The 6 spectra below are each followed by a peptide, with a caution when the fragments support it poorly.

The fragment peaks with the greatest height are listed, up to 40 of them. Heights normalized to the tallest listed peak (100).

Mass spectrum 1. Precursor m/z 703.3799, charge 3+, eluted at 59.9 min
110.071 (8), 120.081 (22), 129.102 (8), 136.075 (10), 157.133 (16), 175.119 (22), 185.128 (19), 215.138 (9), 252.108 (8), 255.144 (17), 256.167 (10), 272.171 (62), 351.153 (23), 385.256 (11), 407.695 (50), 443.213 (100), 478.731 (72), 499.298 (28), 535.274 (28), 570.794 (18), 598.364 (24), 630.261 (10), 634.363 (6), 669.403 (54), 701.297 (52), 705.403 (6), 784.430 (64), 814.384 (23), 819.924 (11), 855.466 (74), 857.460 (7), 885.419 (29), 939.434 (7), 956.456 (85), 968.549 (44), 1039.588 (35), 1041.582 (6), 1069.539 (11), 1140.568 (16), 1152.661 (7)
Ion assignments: 110.071 = imm(H), 136.075 = imm(Y), 157.133 = int AL-CO, 175.119 = y1+, 185.128 = int AL, 252.108 = b2+, 255.144 = y2-NH3+, 256.167 = int ALA, 272.171 = y2+, 351.153 = b6++, 385.256 = y3+, 407.695 = b7++, 443.213 = b8++, 478.731 = b9++, 499.298 = y4+, 535.274 = b10++, 570.794 = b11++, 598.364 = y5+, 630.261 = b5+, 669.403 = y6+, 701.297 = b6+, 784.430 = y7+, 814.384 = b7+, 855.466 = y8+, 885.419 = b8+, 939.434 = b9-NH3+, 956.456 = b9+, 968.549 = y9+, 1039.588 = y10+, 1069.539 = b10+, 1140.568 = b11+, 1152.661 = y11+
Possible sequences: {"HNYTNALAALALADAVNIPR": "99%"}
PTMs: none | Calculated mass: 2107.1174 Da | Mass error: +0.2 ppm | Observed mass: 2107.118 Da

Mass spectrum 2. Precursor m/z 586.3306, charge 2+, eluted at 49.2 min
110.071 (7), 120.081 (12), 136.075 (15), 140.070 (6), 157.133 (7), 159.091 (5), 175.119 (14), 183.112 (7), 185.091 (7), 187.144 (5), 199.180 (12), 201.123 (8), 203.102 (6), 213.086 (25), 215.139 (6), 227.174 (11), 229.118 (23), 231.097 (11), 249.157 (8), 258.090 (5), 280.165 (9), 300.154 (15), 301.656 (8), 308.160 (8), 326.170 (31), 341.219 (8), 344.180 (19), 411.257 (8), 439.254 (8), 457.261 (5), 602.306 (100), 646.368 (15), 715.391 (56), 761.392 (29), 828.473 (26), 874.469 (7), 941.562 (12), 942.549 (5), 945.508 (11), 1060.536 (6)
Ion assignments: 175.119 = y1+, 187.144 = int TL-CO, 199.180 = int LI-CO, 203.102 = a2+, 213.086 = b2-H2O+, 215.139 = int TL, 227.174 = int LI, 231.097 = b2+, 258.090 = int PC(cam), 301.656 = y5++, 326.170 = b3-H2O+, 344.180 = b3+, 439.254 = b4-H2O+, 457.261 = b4+, 602.306 = y5+, 715.391 = y6+, 828.473 = y7+, 941.562 = y8+
Possible sequences: {"ETLILPC(cam)LGR": "99%"}
PTMs: carbamidomethylation on C7 | Calculated mass: 1170.6431 Da | Mass error: +3.0 ppm | Observed mass: 1170.647 Da

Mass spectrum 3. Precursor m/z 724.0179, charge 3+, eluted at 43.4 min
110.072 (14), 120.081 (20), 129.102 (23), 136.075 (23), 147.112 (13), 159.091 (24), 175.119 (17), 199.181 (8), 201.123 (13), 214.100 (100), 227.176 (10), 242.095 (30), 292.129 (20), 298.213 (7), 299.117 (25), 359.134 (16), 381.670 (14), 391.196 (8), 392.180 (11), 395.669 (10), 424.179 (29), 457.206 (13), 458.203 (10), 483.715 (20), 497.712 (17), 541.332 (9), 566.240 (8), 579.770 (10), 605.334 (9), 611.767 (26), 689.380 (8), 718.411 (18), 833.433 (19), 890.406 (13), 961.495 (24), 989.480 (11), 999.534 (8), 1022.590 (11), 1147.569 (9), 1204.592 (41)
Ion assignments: 110.072 = imm(H), 120.081 = imm(F), 129.102 = y1-H2O+, 147.112 = y1+, 395.669 = b6++, 424.179 = b7++, 497.712 = b8++, 541.332 = y5-CH4SO+, 566.240 = b4+, 605.334 = y5+, 611.767 = b10++, 999.534 = y9-CH4SO+
Possible sequences: {"RFM(ox)DSHGFLDIETPM(ox)LTK": "90%"}
PTMs: oxidation on M3 and oxidation on M15 | Calculated mass: 2169.0235 Da | Mass error: +3.9 ppm | Observed mass: 2169.032 Da

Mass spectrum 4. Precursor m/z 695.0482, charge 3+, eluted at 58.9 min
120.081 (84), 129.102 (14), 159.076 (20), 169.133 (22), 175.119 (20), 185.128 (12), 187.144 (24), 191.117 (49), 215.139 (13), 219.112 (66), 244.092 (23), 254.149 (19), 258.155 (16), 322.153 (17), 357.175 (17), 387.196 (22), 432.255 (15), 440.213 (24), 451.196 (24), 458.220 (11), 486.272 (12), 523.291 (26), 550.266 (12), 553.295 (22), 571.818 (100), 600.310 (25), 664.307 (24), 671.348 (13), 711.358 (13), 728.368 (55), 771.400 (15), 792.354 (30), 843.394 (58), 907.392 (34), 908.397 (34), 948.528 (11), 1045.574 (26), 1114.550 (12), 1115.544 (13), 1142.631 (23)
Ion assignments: 120.081 = imm(F), 175.119 = y1+, 185.128 = b2+, 254.149 = int GVP, 357.175 = int EAGV, 432.255 = y4+, 523.291 = y10++, 571.818 = y11++, 948.528 = y9+, 1045.574 = y10+, 1142.631 = y11+
Possible sequences: {"IAELASEAGVPPGVFNVVTGR": "90%"}
PTMs: none | Calculated mass: 2082.1110 Da | Mass error: +5.7 ppm | Observed mass: 2082.123 Da

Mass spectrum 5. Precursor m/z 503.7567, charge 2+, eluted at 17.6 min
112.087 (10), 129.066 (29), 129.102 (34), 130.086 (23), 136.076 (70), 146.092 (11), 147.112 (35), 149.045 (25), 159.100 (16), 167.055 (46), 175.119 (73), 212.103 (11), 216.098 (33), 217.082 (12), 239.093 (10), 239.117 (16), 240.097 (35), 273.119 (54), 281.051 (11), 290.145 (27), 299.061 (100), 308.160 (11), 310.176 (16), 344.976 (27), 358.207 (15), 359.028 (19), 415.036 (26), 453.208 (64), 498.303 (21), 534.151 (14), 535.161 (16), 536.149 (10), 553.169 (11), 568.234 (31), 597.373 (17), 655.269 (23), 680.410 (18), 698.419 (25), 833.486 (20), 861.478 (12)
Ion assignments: 129.102 = y1-H2O+, 130.086 = y1-NH3+, 147.112 = y1+, 217.082 = a2+
Possible sequences: {"DENLSVTTK": "60%"}
Observed mass: 1005.499 Da

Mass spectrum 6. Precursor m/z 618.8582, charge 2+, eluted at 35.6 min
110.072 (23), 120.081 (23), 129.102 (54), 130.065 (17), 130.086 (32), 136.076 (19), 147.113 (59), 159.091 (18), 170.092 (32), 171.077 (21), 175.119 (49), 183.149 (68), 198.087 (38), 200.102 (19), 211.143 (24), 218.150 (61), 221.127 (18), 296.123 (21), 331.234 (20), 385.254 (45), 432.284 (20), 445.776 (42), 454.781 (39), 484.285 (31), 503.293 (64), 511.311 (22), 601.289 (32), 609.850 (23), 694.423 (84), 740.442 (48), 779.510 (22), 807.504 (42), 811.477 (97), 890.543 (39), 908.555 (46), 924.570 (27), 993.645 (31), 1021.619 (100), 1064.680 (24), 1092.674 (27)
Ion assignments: 175.119 = y1+, 198.087 = b2-H2O+, 296.123 = b3-NH3+, 385.254 = y3+, 511.311 = y9++, 609.850 = prec-H2O++, 740.442 = y6+, 811.477 = y7+, 924.570 = y8+, 1021.619 = y9+
Possible sequences: {"QSPIANQLPLR": "99%"}
PTMs: none | Calculated mass: 1235.6986 Da | Mass error: +2.6 ppm | Observed mass: 1235.702 Da

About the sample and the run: The enzyme used for digestion was trypsin. The peptide ions were fragmented by HCD; the mass spectrometer was Q Exactive.